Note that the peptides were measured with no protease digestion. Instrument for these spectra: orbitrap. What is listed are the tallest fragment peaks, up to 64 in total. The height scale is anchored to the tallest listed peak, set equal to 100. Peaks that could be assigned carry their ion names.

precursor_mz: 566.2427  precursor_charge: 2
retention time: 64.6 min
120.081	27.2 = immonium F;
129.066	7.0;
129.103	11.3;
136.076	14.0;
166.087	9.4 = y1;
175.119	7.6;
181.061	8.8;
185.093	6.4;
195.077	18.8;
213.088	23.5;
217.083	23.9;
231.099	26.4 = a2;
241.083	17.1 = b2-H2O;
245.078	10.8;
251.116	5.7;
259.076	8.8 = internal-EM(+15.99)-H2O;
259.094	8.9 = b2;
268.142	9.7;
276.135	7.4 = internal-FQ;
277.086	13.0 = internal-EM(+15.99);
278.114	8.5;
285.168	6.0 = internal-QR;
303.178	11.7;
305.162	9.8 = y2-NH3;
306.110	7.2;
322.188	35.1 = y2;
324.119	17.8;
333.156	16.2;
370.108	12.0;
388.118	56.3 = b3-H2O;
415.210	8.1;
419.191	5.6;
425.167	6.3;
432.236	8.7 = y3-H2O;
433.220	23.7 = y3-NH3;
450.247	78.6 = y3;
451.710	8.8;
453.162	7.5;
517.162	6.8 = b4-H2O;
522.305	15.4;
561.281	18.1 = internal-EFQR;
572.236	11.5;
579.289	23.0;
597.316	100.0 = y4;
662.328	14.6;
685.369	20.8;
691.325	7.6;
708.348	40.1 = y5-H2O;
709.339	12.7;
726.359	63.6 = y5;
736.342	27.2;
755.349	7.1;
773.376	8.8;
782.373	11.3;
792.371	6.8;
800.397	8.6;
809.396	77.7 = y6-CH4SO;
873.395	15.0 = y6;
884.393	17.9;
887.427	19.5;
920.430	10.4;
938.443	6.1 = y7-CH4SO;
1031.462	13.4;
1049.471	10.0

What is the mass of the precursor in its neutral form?
Mass (neutral) 1130.471 Da, computed as (m/z − 1.00728) × 2.

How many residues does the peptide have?
The peptide is 8 residues long.

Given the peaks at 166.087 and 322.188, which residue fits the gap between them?
A gap of 156.101 fits arginine (R), residue mass 156.101.

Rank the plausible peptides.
{"EEM(+15.99)EFQRF": "99%"}

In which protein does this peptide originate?
DNA polymerase epsilon subunit 3 (POLE3, Q9NRF9), residues 74 to 81.

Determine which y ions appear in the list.
y1, y2, y3, y4, y5 and y6.

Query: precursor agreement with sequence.
Calculation gives m/z 566.2424, hence an error of +0.5 ppm.

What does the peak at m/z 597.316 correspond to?
Peak at m/z 597.316, assigned y4: the last 4 residues (FQRF), charge 1+.